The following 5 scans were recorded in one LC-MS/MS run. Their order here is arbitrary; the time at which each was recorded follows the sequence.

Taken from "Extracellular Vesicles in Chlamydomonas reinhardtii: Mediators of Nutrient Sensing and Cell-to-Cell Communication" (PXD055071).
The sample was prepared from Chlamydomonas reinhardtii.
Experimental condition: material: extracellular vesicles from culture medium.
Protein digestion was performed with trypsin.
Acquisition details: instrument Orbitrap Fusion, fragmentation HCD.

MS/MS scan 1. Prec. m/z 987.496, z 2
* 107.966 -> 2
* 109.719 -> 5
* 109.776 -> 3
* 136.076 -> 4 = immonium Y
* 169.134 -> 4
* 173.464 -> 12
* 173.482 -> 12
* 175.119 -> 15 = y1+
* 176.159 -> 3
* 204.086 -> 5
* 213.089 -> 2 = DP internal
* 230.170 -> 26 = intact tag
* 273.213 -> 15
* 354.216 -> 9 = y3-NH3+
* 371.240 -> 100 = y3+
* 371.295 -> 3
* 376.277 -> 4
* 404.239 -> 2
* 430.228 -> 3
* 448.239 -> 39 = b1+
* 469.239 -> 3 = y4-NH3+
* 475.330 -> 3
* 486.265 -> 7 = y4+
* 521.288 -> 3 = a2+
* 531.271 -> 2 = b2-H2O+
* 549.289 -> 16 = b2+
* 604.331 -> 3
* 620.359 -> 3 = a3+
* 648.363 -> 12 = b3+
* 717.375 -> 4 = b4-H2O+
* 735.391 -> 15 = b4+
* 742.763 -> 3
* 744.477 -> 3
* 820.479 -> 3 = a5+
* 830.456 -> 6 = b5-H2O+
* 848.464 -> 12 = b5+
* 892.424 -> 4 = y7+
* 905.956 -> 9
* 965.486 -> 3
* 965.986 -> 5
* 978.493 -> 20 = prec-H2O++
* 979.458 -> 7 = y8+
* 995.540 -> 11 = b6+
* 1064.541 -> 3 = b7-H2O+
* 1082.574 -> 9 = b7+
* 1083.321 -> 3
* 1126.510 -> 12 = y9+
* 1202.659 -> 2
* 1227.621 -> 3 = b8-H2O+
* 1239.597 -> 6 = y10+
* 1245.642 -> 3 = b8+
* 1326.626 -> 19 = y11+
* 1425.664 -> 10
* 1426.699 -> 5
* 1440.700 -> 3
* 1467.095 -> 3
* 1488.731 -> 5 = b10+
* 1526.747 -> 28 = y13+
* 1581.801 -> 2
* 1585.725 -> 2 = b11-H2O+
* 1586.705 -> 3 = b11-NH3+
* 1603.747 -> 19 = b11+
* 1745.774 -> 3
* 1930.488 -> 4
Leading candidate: (tmt)-W(diox)TVSLFSYNEDPVR
Estimated confidence: 90%
RT (min): 29.0

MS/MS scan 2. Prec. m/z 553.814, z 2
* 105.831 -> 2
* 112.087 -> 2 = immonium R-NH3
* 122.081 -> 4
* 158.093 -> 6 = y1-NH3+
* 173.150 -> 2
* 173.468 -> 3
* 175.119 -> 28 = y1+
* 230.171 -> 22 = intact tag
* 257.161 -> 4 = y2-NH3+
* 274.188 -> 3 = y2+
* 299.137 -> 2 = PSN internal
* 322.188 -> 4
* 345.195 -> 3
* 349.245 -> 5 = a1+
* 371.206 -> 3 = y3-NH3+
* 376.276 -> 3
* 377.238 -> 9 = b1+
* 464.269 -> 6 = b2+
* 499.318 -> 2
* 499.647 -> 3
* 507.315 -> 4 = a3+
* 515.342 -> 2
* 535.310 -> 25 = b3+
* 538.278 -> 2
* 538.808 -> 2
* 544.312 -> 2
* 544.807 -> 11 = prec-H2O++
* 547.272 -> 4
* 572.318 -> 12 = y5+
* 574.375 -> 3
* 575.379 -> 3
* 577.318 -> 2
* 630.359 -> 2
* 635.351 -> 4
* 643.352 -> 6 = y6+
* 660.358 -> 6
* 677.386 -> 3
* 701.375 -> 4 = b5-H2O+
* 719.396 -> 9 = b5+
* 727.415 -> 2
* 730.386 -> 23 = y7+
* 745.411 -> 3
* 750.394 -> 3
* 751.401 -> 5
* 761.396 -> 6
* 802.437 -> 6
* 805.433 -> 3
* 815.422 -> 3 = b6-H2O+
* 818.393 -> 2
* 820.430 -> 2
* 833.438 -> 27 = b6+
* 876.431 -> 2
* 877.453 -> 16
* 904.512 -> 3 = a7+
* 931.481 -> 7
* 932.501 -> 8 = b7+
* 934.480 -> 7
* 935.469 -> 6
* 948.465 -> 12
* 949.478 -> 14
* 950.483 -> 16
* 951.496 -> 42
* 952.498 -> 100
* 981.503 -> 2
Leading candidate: (tmt)-FSAPSNVR
Estimated confidence: 99%
RT (min): 13.4

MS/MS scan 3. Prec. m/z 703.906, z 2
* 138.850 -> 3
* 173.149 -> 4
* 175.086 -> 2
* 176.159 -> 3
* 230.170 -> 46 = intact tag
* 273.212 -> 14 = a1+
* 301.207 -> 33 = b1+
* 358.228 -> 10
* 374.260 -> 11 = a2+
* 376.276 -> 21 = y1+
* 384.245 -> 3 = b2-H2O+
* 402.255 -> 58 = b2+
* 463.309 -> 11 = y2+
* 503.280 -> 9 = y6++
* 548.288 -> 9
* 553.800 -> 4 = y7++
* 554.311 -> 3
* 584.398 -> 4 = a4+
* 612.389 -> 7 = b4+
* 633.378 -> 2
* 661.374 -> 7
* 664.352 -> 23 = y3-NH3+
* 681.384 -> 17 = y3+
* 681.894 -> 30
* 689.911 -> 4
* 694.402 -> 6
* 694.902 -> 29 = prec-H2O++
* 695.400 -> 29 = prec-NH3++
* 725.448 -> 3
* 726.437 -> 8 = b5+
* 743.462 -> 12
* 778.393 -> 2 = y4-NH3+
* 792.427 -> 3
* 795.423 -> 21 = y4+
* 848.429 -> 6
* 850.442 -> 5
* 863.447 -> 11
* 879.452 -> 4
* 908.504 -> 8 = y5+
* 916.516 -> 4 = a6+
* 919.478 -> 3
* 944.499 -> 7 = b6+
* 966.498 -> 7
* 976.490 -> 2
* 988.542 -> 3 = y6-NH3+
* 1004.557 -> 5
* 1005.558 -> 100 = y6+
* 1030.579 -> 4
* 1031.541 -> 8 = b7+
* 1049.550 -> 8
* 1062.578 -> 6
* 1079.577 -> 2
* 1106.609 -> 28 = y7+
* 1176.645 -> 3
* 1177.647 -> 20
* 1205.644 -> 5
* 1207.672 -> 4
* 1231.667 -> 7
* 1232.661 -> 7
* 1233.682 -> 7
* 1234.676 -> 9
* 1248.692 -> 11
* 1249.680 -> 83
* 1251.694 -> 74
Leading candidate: (tmt)-ATPLNW(diox)SK(tmt)
Estimated confidence: 90%
RT (min): 20.9

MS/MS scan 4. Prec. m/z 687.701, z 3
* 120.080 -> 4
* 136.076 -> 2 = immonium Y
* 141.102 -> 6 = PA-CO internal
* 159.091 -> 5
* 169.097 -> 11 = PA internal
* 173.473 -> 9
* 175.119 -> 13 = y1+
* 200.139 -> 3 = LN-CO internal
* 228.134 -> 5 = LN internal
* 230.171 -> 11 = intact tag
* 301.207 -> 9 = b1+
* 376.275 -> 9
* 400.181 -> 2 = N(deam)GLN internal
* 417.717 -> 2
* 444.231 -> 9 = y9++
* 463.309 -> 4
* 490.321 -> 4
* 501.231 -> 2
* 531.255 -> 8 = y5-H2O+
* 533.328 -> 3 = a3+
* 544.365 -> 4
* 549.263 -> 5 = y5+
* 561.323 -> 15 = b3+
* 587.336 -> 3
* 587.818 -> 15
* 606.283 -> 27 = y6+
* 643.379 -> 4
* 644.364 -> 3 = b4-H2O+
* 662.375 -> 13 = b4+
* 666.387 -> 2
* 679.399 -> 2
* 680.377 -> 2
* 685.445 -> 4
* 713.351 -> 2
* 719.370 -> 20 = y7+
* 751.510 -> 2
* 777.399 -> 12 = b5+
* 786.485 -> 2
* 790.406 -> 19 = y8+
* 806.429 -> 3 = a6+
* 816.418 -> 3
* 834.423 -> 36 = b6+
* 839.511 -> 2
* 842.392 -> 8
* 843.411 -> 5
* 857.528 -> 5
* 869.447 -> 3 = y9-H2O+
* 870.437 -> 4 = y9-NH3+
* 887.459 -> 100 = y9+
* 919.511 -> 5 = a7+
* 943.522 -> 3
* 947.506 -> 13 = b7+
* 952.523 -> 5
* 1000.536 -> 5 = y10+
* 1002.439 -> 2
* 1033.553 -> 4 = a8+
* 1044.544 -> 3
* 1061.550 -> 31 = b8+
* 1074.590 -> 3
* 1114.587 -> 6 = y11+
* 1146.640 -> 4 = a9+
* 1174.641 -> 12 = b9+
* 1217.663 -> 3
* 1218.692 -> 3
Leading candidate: (tmt)-APYTN(deam)GLNLPAIGSATDR
Estimated confidence: 99%
RT (min): 27.9

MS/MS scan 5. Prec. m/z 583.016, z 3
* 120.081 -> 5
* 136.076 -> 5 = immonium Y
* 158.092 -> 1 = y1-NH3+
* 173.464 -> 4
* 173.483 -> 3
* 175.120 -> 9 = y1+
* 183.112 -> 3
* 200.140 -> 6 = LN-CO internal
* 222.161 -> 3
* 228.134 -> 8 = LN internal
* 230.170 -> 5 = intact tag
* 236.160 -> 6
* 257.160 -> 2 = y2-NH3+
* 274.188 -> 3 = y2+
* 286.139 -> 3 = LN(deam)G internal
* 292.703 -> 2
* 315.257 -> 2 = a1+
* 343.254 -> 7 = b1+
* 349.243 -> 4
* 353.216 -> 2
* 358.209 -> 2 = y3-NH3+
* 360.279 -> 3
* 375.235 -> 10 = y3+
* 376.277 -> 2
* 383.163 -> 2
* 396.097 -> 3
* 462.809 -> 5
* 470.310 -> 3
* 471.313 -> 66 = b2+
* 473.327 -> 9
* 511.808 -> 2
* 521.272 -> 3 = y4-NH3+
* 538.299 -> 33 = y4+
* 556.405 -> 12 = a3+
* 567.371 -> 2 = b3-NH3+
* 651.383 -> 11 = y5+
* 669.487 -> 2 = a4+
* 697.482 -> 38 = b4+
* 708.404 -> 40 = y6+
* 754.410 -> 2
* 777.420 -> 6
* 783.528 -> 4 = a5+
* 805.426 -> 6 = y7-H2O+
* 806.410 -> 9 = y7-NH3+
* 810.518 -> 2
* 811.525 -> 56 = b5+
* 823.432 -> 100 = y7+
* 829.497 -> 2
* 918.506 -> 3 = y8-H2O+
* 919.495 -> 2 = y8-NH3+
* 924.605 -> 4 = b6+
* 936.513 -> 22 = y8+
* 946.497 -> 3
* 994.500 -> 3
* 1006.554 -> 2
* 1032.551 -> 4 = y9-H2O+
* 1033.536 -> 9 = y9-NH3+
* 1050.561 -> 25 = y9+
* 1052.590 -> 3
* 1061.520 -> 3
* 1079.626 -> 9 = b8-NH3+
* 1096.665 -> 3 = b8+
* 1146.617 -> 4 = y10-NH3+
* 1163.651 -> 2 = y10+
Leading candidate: (tmt)-IQILNLN(deam)GLYTVR
Estimated confidence: 99%
RT (min): 33.6